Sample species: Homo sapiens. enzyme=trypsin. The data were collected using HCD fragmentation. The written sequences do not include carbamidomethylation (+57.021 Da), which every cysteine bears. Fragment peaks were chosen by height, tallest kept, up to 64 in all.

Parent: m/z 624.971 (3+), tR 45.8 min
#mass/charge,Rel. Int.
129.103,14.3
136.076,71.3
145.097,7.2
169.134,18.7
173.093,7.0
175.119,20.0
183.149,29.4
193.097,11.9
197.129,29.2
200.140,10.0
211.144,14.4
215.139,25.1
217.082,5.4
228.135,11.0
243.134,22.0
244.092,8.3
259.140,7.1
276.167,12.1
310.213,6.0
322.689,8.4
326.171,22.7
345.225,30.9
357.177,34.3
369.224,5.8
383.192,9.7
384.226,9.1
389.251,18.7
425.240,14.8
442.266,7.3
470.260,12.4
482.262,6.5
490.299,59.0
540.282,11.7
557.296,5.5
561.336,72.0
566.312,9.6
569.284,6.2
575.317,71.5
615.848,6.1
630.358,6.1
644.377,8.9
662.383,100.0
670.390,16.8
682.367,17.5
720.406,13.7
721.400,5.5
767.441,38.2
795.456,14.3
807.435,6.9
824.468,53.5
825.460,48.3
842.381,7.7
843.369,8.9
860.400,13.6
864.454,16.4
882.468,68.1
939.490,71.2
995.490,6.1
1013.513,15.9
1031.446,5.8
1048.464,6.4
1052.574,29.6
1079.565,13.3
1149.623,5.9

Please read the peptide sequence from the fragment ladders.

Precursor: m/z 624.971; charge: 3+; neutral mass: 1871.891 Da.

With water plus a proton (19.018) as the starting point, the y ladder from the C-terminus reads:
y1 175.119: +156.101 = R
y2 276.167: +101.048 = T
y3 389.251: +113.084 = L/I
y4 490.299: +101.048 = T
y5 561.336: +71.037 = A
y6 662.383: +101.047 = T
y8 882.468: +220.085 = possibly G + Y (order not shown)
y9 1013.513: +131.045 = M
MH+ minus the last y ion: 859.39 = an open gap

In the b series, reading runs from the N-terminus and begins at a proton (1.007):
b2 243.134: +242.127 = possibly E + L/I, or K + N (order not shown)
b3 357.177: +114.043 = N
b4 470.260: +113.083 = L/I
b5 557.296: +87.036 = S
b(n) 860.400: +303.104 = an open gap
b(n) 1048.464: +188.064 = possibly G + M, or S + T (order not shown)

Given the precursor mass, the b ion at 1048.464 and the y ion at 882.468 break bonds that are 57.03 apart: G
Given the precursor mass, the b ion at 1048.464 and the y ion at 662.383 break bonds that are 163.06 apart: Y

What the steps support is {242.127}NLS{303.104}MGYTATLTR; they leave the rest open. L stands for leucine or isoleucine, which have the same mass.

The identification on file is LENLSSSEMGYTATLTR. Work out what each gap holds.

LE accounts for the 242.127 gap (calc. 242.127).
SSE accounts for the 303.104 gap (calc. 303.107).
The whole peptide comes to 1871.893 Da, against 1871.891 measured.

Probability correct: 99%
Matched peaks: 175.119 = y1 +R, 276.167 = y2 +T, 389.251 = y3 +L, 490.299 = y4 +T, 561.336 = y5 +A, 662.383 = y6 +T, 882.468 = y8 +GY, 1013.513 = y9 +M, 243.134 = b2 +LE, 357.177 = b3 +N, 470.260 = b4 +L, 557.296 = b5 +S, 860.400 = b8 +SSE, 1048.464 = b10 +MG, 259.140 = y2-NH3, 644.377 = y6-H2O, 322.689 = y6-H2O²⁺, 807.435 = y7-H2O, 864.454 = y8-H2O, 995.490 = y9-H2O, 843.369 = b8-NH3, 215.139 = a2, 442.266 = a4, 145.097 = internal TA-CO, 173.093 = internal TA, 200.140 = internal NL-CO, 217.082 = internal SE, 228.135 = internal NL, 244.092 = internal EN, 136.076 = imm(Y)